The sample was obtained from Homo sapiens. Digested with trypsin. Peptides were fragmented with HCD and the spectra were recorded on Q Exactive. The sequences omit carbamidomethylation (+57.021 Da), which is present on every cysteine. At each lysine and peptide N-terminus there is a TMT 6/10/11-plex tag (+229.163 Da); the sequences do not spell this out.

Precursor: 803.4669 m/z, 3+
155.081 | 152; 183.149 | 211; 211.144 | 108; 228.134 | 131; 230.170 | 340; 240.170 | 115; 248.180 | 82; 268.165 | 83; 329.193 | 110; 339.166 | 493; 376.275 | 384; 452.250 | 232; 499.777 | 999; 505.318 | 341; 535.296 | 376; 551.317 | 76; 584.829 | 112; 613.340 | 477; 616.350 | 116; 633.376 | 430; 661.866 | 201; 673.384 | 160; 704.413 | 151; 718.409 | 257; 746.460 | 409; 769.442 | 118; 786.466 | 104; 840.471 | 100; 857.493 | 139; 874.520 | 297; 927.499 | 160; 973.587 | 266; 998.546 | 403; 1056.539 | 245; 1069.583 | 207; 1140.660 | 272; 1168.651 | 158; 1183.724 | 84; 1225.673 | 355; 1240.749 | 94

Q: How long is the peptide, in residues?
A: The peptide is 18 residues long.

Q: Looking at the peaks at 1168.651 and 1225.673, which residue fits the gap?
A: The spacing comes out at 57.022. That corresponds to glycine (G), residue mass 57.021.

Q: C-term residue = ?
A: K (lysine).

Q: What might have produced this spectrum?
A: RSAELPDAVGPIVQLQEK (99%)

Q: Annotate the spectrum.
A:
| m/z | ion |
|---|---|
| 155.081 | internal GP |
| 183.149 | internal LP-CO |
| 211.144 | internal LP |
| 228.134 | internal VQ |
| 230.170 | whole tag |
| 268.165 | internal GPI |
| 376.275 | y1 |
| 499.777 | b7^2 |
| 505.318 | y2 |
| 535.296 | b8^2 |
| 584.829 | b9^2 |
| 613.340 | b10^2 |
| 616.350 | y3-NH3 |
| 633.376 | y3 |
| 661.866 | b11^2 |
| 673.384 | b4 |
| 718.409 | b12^2 |
| 746.460 | y4 |
| 769.442 | b5-NH3 |
| 786.466 | b5 |
| 857.493 | y5-NH3 |
| 874.520 | y5 |
| 973.587 | y6 |
| 998.546 | b7 |
| 1069.583 | b8 |
| 1140.660 | a9 |
| 1168.651 | b9 |
| 1183.724 | y8 |
| 1225.673 | b10 |
| 1240.749 | y9 |

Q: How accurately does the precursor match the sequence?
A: m/z calculated: 803.4686. Resulting error: -2.2 ppm.

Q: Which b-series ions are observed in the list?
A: b4, b5, b7, b8, b9, b10, b11 and b12.